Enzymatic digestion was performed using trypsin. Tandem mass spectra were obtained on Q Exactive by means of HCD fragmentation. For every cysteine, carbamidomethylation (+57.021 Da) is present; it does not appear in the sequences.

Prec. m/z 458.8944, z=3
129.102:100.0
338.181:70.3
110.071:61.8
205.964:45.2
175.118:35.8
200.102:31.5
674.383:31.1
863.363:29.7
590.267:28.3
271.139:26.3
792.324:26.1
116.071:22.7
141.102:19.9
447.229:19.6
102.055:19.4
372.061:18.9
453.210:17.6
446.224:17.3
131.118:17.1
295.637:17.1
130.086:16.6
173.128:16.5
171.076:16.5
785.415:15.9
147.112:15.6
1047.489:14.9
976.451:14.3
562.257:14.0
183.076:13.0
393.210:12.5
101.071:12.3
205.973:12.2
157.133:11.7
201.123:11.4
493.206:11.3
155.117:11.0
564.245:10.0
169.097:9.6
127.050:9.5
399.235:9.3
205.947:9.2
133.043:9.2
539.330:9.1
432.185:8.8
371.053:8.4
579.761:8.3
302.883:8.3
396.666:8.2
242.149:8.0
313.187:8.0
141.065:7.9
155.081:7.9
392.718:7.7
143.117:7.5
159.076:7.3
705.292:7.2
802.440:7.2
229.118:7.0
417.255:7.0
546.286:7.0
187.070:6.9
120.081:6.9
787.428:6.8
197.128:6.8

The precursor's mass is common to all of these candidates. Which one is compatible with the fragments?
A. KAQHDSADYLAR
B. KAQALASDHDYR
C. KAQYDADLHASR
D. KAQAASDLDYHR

B, sequence KAQALASDHDYR. Count the b and y ions that match: 2 for A, 15 for B, 2 for C and 9 for D.

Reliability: 99%
Peak identities: 175.118 = y1 | 338.181 = y2 | 453.210 = y3 | 590.267 = y4 | 295.637 = y4^2 | 705.292 = y5 | 792.324 = y6 | 396.666 = y6^2 | 863.363 = y7 | 432.185 = y7^2 | 976.451 = y8 | 1047.489 = y9 | 399.235 = b4 | 785.415 = b8 | 393.210 = b8^2 | 579.761 = y10-17^2 | 271.139 = int(AQA) | 313.187 = int(QAL) | 101.071 = immonium Q | 110.071 = immonium H